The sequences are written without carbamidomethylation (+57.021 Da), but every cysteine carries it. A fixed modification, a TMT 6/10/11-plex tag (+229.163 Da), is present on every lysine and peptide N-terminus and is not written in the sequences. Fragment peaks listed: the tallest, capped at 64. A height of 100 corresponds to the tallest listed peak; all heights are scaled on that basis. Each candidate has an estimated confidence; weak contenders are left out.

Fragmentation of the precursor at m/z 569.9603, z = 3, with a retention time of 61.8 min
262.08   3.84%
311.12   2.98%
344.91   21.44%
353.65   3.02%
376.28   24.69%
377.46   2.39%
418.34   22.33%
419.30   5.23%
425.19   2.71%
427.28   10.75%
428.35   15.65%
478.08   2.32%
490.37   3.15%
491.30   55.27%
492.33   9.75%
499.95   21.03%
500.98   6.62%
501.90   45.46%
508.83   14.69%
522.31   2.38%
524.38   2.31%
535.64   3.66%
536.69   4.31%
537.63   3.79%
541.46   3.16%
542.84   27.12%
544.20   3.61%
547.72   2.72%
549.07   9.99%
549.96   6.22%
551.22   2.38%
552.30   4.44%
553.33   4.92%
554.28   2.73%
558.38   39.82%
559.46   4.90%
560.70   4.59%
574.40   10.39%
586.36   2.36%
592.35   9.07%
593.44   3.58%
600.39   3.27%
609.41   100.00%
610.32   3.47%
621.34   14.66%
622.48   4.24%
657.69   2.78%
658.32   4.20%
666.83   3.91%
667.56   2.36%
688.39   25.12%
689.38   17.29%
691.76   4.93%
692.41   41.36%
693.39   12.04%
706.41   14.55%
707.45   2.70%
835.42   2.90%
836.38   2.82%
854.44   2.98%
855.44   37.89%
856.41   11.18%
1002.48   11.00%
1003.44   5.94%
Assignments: 376.28 (y1 +K), 491.30 (y2 +D), 592.35 (y3 +T), 706.41 (y4 +N), 427.28 (y5++ +M[Oxidation]), 508.83 (y6++ +Y), 522.31 (b2 +EY), 621.34 (b3 +V), 692.41 (b4 +A), 855.44 (b5 +Y), 428.35 (b5++), 1002.48 (b6 +M[Oxidation]), 501.90 (b6++), 609.41 (b8++ +NT), 574.40 (y3-H2O), 688.39 (y4-H2O), 835.42 (y5-H2O), 418.34 (y5-H2O++), 499.95 (y6-H2O++), 377.46 (y1 M+1), 492.33 (y2 M+1), 622.48 (b3 M+1), 693.39 (b4 M+1), 707.45 (y4 M+1), 856.41 (b5 M+1), 1003.44 (b6 M+1)
First choice: EYVAYM[Oxidation]NTDK
Confidence in the match: very strong, 99%
PTMs: oxidation on M6
Formula: C70[13C]8H120N14[15N]2O24S
Calculated mass: 1706.8591 Da
Error: -0.0 ppm
Intensity explained: 69%
Cleavages seen: 8 of 9
Precursor neutral mass: 1706.859 Da
Order not fixed by the main ion series: E1-Y2

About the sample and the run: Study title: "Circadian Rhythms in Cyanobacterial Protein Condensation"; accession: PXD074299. Sampled organism(s): Synechococcus elongatus PCC 7942 = FACHB-805. Pellet and supernatant proteins chloroform-methanol extracted, trypsin digested, TMT labelled and fractionated; nano C18 Reprosil column, 180 min ACN gradient, Orbitrap Fusion Lumos DDA top20 HCD. Conditions of this sample: strain: PCC 7942; time: dawn; extract: insoluble pellet fraction. Digestion enzyme: trypsin. Instrument: Orbitrap Fusion Lumos (fragmentation by CID). Fragment m/z values are accurate only to about 0.5.